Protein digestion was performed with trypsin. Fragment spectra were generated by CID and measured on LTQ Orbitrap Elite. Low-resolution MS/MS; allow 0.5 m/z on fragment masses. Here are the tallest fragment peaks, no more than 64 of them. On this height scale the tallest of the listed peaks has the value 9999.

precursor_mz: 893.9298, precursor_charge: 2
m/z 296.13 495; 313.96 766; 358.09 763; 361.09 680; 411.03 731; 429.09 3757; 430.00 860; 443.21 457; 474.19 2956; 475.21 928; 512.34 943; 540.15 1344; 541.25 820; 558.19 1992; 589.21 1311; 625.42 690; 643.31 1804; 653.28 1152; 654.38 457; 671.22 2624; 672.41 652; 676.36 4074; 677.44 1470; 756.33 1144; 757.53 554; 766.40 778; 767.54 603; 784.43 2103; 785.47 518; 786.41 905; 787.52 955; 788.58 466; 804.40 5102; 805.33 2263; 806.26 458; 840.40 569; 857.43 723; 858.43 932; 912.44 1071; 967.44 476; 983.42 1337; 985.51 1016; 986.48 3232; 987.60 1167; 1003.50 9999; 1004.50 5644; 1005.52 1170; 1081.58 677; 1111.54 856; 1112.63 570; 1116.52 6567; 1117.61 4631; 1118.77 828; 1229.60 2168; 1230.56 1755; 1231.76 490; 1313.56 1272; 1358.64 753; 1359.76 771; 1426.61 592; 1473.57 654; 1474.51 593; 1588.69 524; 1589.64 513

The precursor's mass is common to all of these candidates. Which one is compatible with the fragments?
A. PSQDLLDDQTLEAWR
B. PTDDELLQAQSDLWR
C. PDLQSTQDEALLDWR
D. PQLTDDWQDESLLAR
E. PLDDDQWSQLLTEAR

The peptide is PTDDELLQAQSDLWR (B). Matches among the b and y ions: 6 for A, 21 for B, 5 for C, 1 for D and 3 for E.

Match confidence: 0.90
Peaks accounted for: b3-H2O+ 296.13 | b3+ 313.96 | y2+ 361.09 | b4-H2O+ 411.03 | b4+ 429.09 | b4+ 13C 430.00 | y3+ 474.19 | y3+ 13C 475.21 | b5-H2O+ 540.15 | b5+ 558.19 | y4+ 589.21 | a6+ 643.31 | b6-H2O+ 653.28 | b6-H2O+ 13C 654.38 | b6+ 671.22 | b6+ 13C 672.41 | y5+ 676.36 | y5+ 13C 677.44 | a7+ 756.33 | b7-H2O+ 766.40 | b7+ 784.43 | b7+ 13C 785.47 | y6+ 804.40 | y6+ 13C 805.33 | y7-H2O+ 857.43 | y7-NH3+ 858.43 | b8+ 912.44 | b9+ 983.42 | y8-H2O+ 985.51 | y8+ 1003.50 | y8+ 13C 1004.50 | b10+ 1111.54 | b10+ 13C 1112.63 | y9+ 1116.52 | y9+ 13C 1117.61 | y10+ 1229.60 | y10+ 13C 1230.56 | b12+ 1313.56 | y11+ 1358.64 | y11+ 13C 1359.76 | b13+ 1426.61 | y12+ 1473.57 | y12+ 13C 1474.51 | y13+ 1588.69 | y13+ 13C 1589.64